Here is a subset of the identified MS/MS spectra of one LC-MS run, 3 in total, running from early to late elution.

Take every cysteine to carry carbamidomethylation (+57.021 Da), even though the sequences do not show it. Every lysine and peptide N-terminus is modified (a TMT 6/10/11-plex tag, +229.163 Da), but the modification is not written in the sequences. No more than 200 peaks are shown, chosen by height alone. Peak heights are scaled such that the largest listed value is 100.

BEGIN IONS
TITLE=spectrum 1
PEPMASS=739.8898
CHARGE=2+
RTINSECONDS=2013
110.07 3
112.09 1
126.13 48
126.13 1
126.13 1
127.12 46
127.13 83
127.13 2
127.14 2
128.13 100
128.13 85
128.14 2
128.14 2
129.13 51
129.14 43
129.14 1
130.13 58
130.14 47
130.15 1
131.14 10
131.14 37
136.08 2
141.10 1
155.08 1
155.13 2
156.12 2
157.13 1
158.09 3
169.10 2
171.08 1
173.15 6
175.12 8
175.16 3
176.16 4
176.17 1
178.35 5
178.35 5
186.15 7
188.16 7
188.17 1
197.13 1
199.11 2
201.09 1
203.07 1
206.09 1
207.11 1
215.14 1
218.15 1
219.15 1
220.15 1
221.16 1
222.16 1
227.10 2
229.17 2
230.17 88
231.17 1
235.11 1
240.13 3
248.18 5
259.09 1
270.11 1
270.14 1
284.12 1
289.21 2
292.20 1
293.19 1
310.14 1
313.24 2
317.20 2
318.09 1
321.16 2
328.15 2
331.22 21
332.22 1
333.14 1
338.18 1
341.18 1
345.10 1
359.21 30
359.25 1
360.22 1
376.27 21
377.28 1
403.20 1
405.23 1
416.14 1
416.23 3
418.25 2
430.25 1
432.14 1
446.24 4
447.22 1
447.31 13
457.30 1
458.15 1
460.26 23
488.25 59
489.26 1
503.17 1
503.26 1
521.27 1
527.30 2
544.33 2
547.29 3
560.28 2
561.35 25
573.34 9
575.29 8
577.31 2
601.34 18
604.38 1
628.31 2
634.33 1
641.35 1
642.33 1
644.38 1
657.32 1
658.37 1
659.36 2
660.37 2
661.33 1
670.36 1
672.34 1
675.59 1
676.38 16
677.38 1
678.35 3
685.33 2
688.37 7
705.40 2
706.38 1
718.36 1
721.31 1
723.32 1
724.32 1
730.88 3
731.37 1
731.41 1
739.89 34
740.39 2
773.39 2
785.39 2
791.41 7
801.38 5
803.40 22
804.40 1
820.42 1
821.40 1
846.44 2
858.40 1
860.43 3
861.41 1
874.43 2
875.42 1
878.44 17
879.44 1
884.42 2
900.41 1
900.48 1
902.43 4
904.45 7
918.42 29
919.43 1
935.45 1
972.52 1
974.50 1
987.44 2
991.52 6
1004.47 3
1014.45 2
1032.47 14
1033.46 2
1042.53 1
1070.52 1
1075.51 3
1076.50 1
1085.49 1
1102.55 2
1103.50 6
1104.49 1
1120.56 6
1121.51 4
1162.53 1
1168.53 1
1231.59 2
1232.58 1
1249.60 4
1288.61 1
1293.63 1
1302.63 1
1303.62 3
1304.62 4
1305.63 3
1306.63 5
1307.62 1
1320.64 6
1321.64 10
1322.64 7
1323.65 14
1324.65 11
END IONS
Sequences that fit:
  EEISDDNAK (0.99)
Interpreted peaks: reporter ion (128.13), whole tag (230.17), reporter ion (128.13), reporter ion (127.13), b2 (488.25), reporter ion (130.13), reporter ion (129.13), reporter ion (126.13), reporter ion (130.14), reporter ion (127.12), reporter ion (129.14), reporter ion (131.14), precursor^2 (739.89), b1 (359.21), b6 (918.42), y3 (561.35), a2 (460.26), b5 (803.40), a1 (331.22), y1 (376.27), b3 (601.34), y6 (878.44), y4 (676.38), b7 (1032.47), y2 (447.31), reporter ion (131.14), a3 (573.34), b4 (688.37), y5 (791.41), b8 (1103.50), y8 (1120.56), y7 (991.52), a7 (1004.47), precursor-H2O^2 (730.88), a8 (1075.51), y6-H2O (860.43), reporter ion (128.14), y3-NH3 (544.33), b5-H2O (785.39), y8-H2O (1102.55), a4 (660.37), reporter ion (128.14), reporter ion (127.14), precursor^2 M+1 (740.39), b7-H2O (1014.45), y4-NH3 (659.36), reporter ion (127.13), b6-H2O (900.41), b4-H2O (670.36), whole tag M+1 (231.17), b2 M+1 (489.26), b6 M+1 (919.43), y1 M+1 (377.28), y6-NH3 (861.41), SDD internal (318.09), b5 M+1 (804.40), SDDN internal (432.14), a1 M+1 (332.22), reporter ion (126.13), y7-NH3 (974.50), reporter ion (129.14), reporter ion (126.13), DDN internal (345.10), SD internal (203.07), precursor-NH3^2 (731.37), y4 M+1 (677.38), y6 M+1 (879.44), b8-H2O (1085.49), y4-H2O (658.37), DDNA internal (416.14), b1 M+1 (360.22), y1-NH3 (359.25), reporter ion (130.15)

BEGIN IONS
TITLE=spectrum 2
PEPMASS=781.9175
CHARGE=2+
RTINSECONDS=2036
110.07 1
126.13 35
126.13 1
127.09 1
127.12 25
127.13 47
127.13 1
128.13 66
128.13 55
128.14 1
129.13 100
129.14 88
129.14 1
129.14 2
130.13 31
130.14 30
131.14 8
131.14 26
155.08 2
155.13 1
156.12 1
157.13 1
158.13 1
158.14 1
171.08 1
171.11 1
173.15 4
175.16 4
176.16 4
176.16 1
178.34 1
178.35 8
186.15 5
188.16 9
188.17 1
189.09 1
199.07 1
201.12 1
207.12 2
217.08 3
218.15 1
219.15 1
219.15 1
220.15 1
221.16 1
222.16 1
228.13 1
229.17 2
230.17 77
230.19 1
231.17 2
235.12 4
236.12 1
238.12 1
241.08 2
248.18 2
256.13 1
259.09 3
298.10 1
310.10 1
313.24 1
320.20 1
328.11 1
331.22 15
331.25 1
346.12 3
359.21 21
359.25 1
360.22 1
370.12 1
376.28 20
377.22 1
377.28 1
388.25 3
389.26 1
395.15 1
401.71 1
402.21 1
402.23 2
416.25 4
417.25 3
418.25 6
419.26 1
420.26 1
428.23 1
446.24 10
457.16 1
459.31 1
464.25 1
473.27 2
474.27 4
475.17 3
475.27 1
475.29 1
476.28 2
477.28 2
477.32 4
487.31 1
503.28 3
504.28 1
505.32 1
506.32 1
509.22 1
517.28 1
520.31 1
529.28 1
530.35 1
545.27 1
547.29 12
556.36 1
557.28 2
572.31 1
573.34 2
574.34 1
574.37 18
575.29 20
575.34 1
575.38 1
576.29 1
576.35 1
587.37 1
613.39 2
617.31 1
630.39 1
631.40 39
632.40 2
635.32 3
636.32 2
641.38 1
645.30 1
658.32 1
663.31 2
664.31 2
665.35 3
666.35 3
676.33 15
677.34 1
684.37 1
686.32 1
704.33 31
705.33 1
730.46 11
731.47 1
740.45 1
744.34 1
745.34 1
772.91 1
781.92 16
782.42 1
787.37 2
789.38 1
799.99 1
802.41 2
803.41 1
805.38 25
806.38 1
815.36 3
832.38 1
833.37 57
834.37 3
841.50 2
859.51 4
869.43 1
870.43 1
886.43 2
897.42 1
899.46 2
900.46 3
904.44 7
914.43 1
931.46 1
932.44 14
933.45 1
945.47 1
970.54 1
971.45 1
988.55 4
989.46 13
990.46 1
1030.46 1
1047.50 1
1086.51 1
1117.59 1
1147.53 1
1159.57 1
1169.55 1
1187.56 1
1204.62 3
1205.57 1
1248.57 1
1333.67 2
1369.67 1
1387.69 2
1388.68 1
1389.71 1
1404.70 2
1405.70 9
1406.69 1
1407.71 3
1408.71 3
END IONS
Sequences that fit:
  ESEEEVGPTK (0.99)
Interpreted peaks: reporter ion (129.13), reporter ion (129.14), whole tag (230.17), reporter ion (128.13), b5 (833.37), reporter ion (128.13), reporter ion (127.13), y4 (631.40), reporter ion (126.13), reporter ion (130.13), b4 (704.33), reporter ion (130.14), reporter ion (131.14), a5 (805.38), reporter ion (127.12), b1 (359.21), b3 (575.29), y1 (376.28), y3 (574.37), precursor^2 (781.92), a1 (331.22), a4 (676.33), b6 (932.44), b7 (989.46), a3 (547.29), y5 (730.46), b2 (446.24), reporter ion (131.14), a6 (904.44), a2 (418.25), y6 (859.51), y2 (477.32), y7 (988.55), b5-H2O (815.36), SE internal (217.08), EE internal (259.09), SEE internal (346.12), y9 (1204.62), b5 M+1 (834.37), SEEE internal (475.17), whole tag M+1 (231.17), EE-H2O internal (241.08), b3-H2O (557.28), y6-H2O (841.50), reporter ion (129.14), y4-H2O (613.39), y4 M+1 (632.40), GP internal (155.08), b9 (1187.56), GP-CO internal (127.09), y8 (1117.59), b6-H2O (914.43), reporter ion (129.14), GPT internal (256.13), y1 M+1 (377.28), b4-H2O (686.32), precursor-H2O^2 (772.91), y3-H2O (556.36), b7-H2O (971.45), GPT-H2O internal (238.12), b2-H2O (428.23), b4 M+1 (705.33), y1-NH3 (359.25), a5 M+1 (806.38), SE-H2O internal (199.07), b9-H2O (1169.55), reporter ion (127.13), y7-H2O (970.54), SEE-H2O internal (328.11), y5 M+1 (731.47), y2-H2O (459.31), SE-CO internal (189.09), reporter ion (128.14), b6 M+1 (933.45), y3 M+1 (575.38), b1 M+1 (360.22), precursor^2 M+1 (782.42), a9 (1159.57), b8 (1086.51), reporter ion (126.13), b7 M+1 (990.46), b3 M+1 (576.29), a4 M+1 (677.34)

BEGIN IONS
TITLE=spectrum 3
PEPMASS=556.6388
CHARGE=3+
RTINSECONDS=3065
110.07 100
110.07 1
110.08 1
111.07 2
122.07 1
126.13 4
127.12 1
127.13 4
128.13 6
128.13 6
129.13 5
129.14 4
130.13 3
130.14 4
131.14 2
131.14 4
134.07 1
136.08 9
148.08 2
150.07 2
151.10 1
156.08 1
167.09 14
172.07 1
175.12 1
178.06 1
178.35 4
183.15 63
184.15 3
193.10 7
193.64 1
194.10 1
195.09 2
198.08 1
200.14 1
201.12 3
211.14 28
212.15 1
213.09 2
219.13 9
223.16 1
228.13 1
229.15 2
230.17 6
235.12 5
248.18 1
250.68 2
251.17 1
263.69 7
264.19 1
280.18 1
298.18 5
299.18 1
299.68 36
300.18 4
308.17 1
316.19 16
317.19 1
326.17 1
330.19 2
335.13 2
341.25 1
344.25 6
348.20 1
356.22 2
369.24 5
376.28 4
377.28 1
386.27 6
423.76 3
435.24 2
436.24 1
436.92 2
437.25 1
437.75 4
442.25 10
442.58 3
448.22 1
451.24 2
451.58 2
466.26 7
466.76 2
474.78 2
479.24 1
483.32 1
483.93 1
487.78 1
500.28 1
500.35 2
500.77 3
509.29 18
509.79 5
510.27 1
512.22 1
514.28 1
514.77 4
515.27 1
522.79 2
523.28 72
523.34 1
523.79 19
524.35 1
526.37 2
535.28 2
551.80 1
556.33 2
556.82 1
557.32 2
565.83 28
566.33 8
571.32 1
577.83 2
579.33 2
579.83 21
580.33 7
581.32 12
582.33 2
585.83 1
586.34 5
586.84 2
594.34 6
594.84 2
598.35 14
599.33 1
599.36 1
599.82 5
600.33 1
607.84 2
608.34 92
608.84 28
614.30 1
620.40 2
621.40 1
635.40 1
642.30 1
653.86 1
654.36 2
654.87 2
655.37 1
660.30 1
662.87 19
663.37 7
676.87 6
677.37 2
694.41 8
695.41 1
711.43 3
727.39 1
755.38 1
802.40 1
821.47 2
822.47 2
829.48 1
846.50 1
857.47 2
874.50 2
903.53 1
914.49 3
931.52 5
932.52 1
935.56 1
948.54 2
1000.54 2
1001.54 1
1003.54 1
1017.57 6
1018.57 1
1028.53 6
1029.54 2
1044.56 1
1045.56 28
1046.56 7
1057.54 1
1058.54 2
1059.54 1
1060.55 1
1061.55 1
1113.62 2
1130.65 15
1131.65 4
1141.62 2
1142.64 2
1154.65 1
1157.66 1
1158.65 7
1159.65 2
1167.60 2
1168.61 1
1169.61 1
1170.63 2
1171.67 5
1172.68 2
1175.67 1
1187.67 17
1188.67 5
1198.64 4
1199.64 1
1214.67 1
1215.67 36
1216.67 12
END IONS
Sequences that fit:
  RPDLYGNLGHPLS (0.99)
Interpreted peaks: immonium H (110.07), b9^2 (608.34), b7^2 (523.28), PL-CO internal (183.15), b9 (1215.67), b3^2 (299.68), b9^2 M+1 (608.84), PL internal (211.14), b7 (1045.56), b8^2 (579.83), b7^2 M+1 (523.79), a9 (1187.67), y3 (316.19), a8 (1130.65), GH-CO internal (167.09), b3 (598.35), b3-NH3 (581.32), b9 M+1 (1216.67), y2 (219.13), immonium Y (136.08), b4-NH3 (694.41), b7 M+1 (1046.56), b6^2 (466.26), b8 (1158.65), b8^2 M+1 (580.33), b7-NH3 (1028.53), reporter ion (128.13), a7 (1017.57), whole tag (230.17), reporter ion (128.13), b1 (386.27), b10^2 (676.87), b6 (931.52), y3-H2O (298.18), b9-NH3^2 (599.82), reporter ion (129.13), a9 M+1 (1188.67), HP internal (235.12), b9-NH3 (1198.64), reporter ion (131.14), reporter ion (127.13), a8 M+1 (1131.65), reporter ion (129.14), reporter ion (126.13), reporter ion (130.14), b5^2 (437.75), b7-NH3^2 (514.77), b3^2 M+1 (300.18), PL-CO internal M+1 (184.15), y2-H2O (201.12), reporter ion (130.13), b6-NH3 (914.49), b4 (711.43), immonium H M+1 (111.07), b10^2 M+1 (677.37), b4^2 (356.22), b8-NH3 (1141.62), y4-H2O (435.24), GH internal (195.09), b5-NH3 (857.47), b5 (874.50), YGN internal (335.13), b8 M+1 (1159.65), b7-NH3 M+1 (1029.54), b6^2 M+1 (466.76), PD internal (213.09), reporter ion (131.14), b3-NH3 M+1 (582.33), b9-H2O^2 (599.33), a7 M+1 (1018.57), PL internal M+1 (212.15), b7-NH3^2 M+1 (515.27), a5 (846.50), NL internal (228.13), y3-H2O M+1 (299.18), b9-NH3^2 M+1 (600.33), b6 M+1 (932.52), b4-NH3 M+1 (695.41), b9-NH3 M+1 (1199.64), b7-H2O^2 (514.28), GN internal (172.07), reporter ion (127.12), a6 (903.53), b1^2 (193.64), y3 M+1 (317.19), LGH internal (308.17), NL-CO internal (200.14), b2 (483.32), LYGN internal (448.22), b3 M+1 (599.36), y5 (510.27), PDLYGN internal (660.30), b8-NH3^2 (571.32), PDL internal (326.17), HPL internal (348.20)

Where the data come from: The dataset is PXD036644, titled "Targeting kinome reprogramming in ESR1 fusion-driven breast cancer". Organisms in this study: Homo sapiens and Mus musculus. Recorded for this sample: material: patient-derived xenograft tumor; clinical group: ER-positive breast cancer; fraction: 04. The protease used was trypsin. Acquisition details: instrument LTQ Orbitrap, fragmentation HCD.